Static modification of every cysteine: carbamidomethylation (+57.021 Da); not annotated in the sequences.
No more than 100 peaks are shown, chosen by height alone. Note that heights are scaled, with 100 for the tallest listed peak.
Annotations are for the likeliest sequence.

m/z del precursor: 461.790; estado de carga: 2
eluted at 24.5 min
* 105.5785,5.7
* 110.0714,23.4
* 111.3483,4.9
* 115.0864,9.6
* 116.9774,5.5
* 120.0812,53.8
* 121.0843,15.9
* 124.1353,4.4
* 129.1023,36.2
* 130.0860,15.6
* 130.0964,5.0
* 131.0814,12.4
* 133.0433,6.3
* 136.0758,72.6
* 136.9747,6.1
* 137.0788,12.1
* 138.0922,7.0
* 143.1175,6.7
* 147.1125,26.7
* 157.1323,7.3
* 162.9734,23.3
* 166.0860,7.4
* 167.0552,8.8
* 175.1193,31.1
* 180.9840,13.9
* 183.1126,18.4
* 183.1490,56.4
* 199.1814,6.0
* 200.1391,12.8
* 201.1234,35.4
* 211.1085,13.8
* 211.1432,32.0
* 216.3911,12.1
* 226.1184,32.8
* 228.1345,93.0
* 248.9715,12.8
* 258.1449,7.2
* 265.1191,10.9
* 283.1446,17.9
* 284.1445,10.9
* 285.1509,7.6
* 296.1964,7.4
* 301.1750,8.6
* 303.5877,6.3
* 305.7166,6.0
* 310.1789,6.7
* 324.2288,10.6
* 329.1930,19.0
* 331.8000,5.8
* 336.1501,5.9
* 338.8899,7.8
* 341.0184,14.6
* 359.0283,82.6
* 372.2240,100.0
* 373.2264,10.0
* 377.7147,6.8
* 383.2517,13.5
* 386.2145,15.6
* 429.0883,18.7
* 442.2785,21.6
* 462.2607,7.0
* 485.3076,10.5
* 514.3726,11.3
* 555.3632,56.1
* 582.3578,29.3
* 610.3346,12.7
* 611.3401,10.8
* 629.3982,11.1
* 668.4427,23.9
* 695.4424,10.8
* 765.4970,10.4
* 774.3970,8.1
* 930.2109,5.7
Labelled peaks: y1 147.1125, y3 372.2240, y4 485.3076, y5 582.3578, y6 695.4424, b2 228.1345, y1-18 129.1023, y1-17 130.0860, y2-17 258.1449, b2-17 211.1085, a2 200.1391, internal-LPL 324.2288, y3 M+1 373.2264
Call: LNLPLPQK (99%)
Formula: C43H75N11O11
Calculated mass: 921.5648 Da
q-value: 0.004
Protein match: RPN1 N-terminal domain-containing protein (H312_03248, A0A059EWV9)
Species: Anncaliia algerae
Measured neutral mass: 921.565 Da
Stretches of unproven order: L1-N2, P6-Q7

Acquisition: The sample comes from Anncaliia algerae. Experimental condition: material: purified polar tubes from germinated spores; extract: 2.5% SDS extract. Digested with trypsin. The instrument in this experiment was Q Exactive HF; ions were fragmented by HCD.